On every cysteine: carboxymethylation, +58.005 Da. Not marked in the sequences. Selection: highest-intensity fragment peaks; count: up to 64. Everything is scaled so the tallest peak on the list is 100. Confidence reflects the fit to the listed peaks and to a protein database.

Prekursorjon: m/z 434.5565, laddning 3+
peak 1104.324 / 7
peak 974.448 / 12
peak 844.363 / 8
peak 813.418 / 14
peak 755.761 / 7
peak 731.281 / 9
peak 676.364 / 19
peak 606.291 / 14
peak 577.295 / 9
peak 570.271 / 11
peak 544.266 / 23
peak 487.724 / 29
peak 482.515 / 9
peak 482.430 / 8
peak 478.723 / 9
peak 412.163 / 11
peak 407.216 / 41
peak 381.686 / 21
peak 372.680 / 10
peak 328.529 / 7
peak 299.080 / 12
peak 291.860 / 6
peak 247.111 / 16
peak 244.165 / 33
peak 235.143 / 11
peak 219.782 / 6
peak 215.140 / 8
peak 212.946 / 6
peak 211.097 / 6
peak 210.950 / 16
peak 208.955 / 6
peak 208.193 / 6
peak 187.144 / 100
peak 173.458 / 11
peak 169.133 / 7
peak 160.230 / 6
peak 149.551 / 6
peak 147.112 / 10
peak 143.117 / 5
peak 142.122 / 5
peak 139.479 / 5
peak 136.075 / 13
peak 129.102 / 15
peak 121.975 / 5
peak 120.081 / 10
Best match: TIICHVEGFPK
How sure: 99%
PTMs: only the fixed ones | Molecular formula: C59H92N14O17S | Backbone bonds with an ion: 7 of 10 | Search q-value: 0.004 | Protein match: CD166 antigen (Alcam, Q61490) | Location: 432-442 | Protein's organism: Mus musculus | Precursor neutral mass: 1300.648 Da
Fragment ions:
147.112 y1
244.165 y2
577.295 y5
676.364 y6
813.418 y7
407.216 y7 2+
974.448 y8
487.724 y8 2+
544.266 y9 2+
215.140 b2
129.102 y1-H2O
478.723 y8-H2O 2+
187.144 a2
299.080 internal CH
412.163 internal ICH
120.081 imm(F)

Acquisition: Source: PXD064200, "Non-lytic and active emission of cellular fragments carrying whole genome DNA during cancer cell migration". The sample was taken from Mus musculus. EV proteins from 200 ml conditioned medium; 20 µg in-gel stacking, DTT reduction, alkylation, trypsin; C18 nanoLC 3 h gradient; Orbitrap Fusion DDA, MS1 120k, HCD 15k, top speed. Digest: trypsin. MS used: Orbitrap Fusion.